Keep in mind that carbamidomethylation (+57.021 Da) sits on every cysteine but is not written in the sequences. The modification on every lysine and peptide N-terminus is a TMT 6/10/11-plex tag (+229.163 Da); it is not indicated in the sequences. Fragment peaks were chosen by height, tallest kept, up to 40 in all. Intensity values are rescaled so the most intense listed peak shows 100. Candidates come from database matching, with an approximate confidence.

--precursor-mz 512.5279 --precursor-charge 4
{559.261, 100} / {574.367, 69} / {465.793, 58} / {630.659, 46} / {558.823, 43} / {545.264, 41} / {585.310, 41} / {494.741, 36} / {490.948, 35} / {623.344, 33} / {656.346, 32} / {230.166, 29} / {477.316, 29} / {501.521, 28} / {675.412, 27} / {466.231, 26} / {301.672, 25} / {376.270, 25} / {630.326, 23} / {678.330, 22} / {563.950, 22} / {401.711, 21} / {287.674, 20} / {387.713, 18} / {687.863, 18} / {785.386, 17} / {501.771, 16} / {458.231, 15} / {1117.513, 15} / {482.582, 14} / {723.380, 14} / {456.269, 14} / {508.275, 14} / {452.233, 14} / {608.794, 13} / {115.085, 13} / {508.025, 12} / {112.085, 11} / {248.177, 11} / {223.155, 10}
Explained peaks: 376.270: y1 +K, 477.316: y2 +T, 574.367: y3 +P, 675.412: y4 +T, 465.793: y6^2 +VR, 558.823: y8^2 +GE, 623.344: y9^2 +E, 687.863: y10^2 +E, 723.380: y11^2 +A, 301.672: b3^2 +RSE, 401.711: b5^2 +AE, 466.231: b6^2 +E, 494.741: b7^2 +G, 1117.513: b8 +E, 559.261: b8^2, 608.794: b9^2 +V, 458.231: b10^3 +R, 456.269: b2-NH3, 585.310: b3-NH3, 656.346: b4-NH3, 785.386: b5-NH3, 678.330: b10-NH3^2, 508.025: parent-H2O^4, 508.275: parent-NH3^4, 112.085: immonium R-NH3, 230.166: whole tag
ID: RSEAEEGEVRTPTK (prob. 0.99)
Modifications: only the fixed ones
Monoisotopic mass: 2046.1111 Da
Matched intensity: 71%
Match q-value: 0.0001
Protein's organism: Mus musculus
Observed mass: 2046.082 Da
Residues the ladder does not order: R1-E3

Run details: organism=Mus musculus. Conditions of this sample: run type: fraction series; material: striatum; mixed conditions: vehicle + L-dopa and sitagliptin + L-dopa; fraction: fraction 01. The protease used was trypsin. These are HCD spectra acquired on Orbitrap Exploris 240.